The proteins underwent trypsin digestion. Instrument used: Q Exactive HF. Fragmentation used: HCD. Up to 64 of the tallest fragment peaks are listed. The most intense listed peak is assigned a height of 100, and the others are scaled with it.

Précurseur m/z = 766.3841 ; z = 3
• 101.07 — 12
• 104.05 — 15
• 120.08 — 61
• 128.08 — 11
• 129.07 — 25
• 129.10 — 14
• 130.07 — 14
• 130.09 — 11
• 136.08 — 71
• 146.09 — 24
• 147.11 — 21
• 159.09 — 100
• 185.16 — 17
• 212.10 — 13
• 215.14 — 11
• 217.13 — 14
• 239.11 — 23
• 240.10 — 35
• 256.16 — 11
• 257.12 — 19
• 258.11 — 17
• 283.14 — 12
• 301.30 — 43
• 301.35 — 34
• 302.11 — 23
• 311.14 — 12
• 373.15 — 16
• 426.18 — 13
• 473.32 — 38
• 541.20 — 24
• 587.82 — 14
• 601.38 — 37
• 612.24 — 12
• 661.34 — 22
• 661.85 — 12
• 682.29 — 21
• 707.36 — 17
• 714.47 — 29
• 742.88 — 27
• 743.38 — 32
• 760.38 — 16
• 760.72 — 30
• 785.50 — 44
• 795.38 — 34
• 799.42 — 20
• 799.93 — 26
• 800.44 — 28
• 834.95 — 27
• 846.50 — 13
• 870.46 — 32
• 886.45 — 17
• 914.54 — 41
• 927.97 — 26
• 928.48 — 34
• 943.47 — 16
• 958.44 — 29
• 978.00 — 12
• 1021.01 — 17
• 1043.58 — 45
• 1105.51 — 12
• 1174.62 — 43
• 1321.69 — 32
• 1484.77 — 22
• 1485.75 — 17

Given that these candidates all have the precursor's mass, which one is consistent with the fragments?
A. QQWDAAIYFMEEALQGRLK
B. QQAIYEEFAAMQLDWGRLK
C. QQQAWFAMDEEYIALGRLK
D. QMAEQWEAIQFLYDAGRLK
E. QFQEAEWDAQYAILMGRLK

A
How many b and y ions does each candidate match? 19 for A, 4 for B, 4 for C, 2 for D and 2 for E.

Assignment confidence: almost certain
Marked peaks: {"a1": 101.07, "immonium M": 104.05, "immonium F": 120.08, "y1-H2O": 129.10, "y1-NH3": 130.09, "immonium Y": 136.08, "y1": 147.11, "immonium W": 159.09, "b2-H2O": 239.11, "b2-NH3": 240.10, "internal-AAI": 256.16, "b2": 257.12, "internal-DAA": 258.11, "internal-YF-CO": 283.14, "internal-WD": 302.11, "internal-YF": 311.14, "internal-WDA": 373.15, "b3-NH3": 426.18, "y4": 473.32, "b4-NH3": 541.20, "y10 2+": 587.82, "y5": 601.38, "b5-NH3": 612.24, "y11 2+": 661.34, "b6-H2O": 682.29, "y6": 714.47, "y12 2+": 742.88, "y12 2+ isotope": 743.38, "p-H2O 3+": 760.38, "p-NH3 3+": 760.72, "y7": 785.50, "b7-H2O": 795.38, "y13 2+": 799.42, "y13 2+ isotope": 799.93, "y14 2+": 834.95, "y15 2+": 870.46, "y8": 914.54, "y16 2+": 927.97, "y16 2+ isotope": 928.48, "b8-H2O": 958.44, "y17 2+": 1021.01, "y9": 1043.58, "b9-H2O": 1105.51, "y10": 1174.62, "y11": 1321.69, "y12": 1484.77}